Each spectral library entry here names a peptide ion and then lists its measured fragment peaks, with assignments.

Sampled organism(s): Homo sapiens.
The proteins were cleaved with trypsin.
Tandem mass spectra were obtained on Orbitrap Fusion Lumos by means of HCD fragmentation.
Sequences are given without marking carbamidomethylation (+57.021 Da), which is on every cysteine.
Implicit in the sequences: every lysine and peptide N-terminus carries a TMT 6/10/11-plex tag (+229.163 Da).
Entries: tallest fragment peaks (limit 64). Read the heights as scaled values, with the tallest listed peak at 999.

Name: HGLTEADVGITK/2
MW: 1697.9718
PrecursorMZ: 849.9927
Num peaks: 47
110.071 42 immonium H
115.394 43
122.075 39
122.370 40
136.076 76
142.431 40
162.869 43
173.149 123
175.120 78
178.317 244
178.337 301
186.152 65
230.170 999 cleaved tag
258.786 53
305.876 55
339.232 116 a1+
367.231 207 b1+
376.276 443 y1+
424.251 178 b2+
477.325 358 y2+
509.344 62 a3+
537.338 102 b3+
590.411 84 y3+
647.434 259 y4+
648.427 69
705.390 68
746.505 163 y5+
767.421 82 b5+
768.423 105
772.448 163
815.441 74
828.500 74
839.472 72
841.497 186
932.567 105 y7+
953.495 293 b7+
1052.563 89 b8+
1109.587 78 b9+
1110.581 135
1155.276 71
1163.653 86
1324.742 82
1333.759 186
1342.737 70
1542.873 157
1543.872 285
1544.885 390
Estimated confidence: 0.99